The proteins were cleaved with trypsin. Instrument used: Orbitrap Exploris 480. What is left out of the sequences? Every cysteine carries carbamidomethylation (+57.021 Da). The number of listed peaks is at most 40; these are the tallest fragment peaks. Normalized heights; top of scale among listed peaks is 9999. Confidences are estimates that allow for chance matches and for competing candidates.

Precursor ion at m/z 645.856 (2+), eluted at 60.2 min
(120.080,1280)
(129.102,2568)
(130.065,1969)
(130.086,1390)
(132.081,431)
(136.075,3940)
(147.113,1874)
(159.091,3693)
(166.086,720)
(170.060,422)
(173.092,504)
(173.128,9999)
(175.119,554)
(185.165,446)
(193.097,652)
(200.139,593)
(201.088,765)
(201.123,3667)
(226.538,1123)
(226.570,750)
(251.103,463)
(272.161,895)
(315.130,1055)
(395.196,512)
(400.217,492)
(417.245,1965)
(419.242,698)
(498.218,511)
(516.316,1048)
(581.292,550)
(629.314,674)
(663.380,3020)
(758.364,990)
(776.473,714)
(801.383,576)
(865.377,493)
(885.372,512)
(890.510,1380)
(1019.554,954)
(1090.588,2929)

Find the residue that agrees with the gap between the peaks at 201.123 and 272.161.
Gap: 71.038 | Match: alanine (A) | Residue mass: 71.037

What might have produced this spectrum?
  TVAENIFVGNVK, probability 99%

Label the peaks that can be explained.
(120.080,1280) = immonium F
(129.102,2568) = y1-H2O
(130.065,1969) = ?
(130.086,1390) = y1-NH3
(132.081,431) = ?
(136.075,3940) = ?
(147.113,1874) = y1
(159.091,3693) = ?
(166.086,720) = ?
(170.060,422) = ?
(173.092,504) = AE-CO internal
(173.128,9999) = a2
(175.119,554) = ?
(185.165,446) = ?
(193.097,652) = ?
(200.139,593) = ?
(201.088,765) = AE internal
(201.123,3667) = b2
(226.538,1123) = ?
(226.570,750) = ?
(251.103,463) = ?
(272.161,895) = b3
(315.130,1055) = AEN internal
(395.196,512) = ?
(400.217,492) = y4-NH3
(417.245,1965) = y4
(419.242,698) = ?
(498.218,511) = b5-NH3
(516.316,1048) = y5
(581.292,550) = ?
(629.314,674) = ?
(663.380,3020) = y6
(758.364,990) = b7-NH3
(776.473,714) = y7
(801.383,576) = ?
(865.377,493) = ?
(885.372,512) = ?
(890.510,1380) = y8
(1019.554,954) = y9
(1090.588,2929) = y10